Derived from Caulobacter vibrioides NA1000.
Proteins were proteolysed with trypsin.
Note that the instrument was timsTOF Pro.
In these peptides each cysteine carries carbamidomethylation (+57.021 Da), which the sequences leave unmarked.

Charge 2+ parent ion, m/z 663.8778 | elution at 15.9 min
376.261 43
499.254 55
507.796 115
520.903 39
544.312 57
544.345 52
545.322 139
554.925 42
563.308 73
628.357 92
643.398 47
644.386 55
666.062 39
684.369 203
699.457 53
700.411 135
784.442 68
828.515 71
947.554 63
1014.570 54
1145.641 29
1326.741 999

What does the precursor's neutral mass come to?
1325.741 Da [(m/z − 1.00728) × 2].

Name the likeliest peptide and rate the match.
ALQGEKGVAQVAR - confident, 99%

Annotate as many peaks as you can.
499.254: b5; 507.796: y10^2; 544.312: y5; 563.308: y11-NH3^2; 628.357: y12^2; 643.398: y6; 684.369: b7; 700.411: y7; 828.515: y8; 1014.570: y10

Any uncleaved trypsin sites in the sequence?
1; cleavage was missed after K6.

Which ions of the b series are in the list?
b5 and b7.

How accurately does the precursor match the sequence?
Since the calculated m/z is 663.8781, the error works out to -0.4 ppm.

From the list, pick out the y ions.
y5, y6, y7, y8, y10 and y12.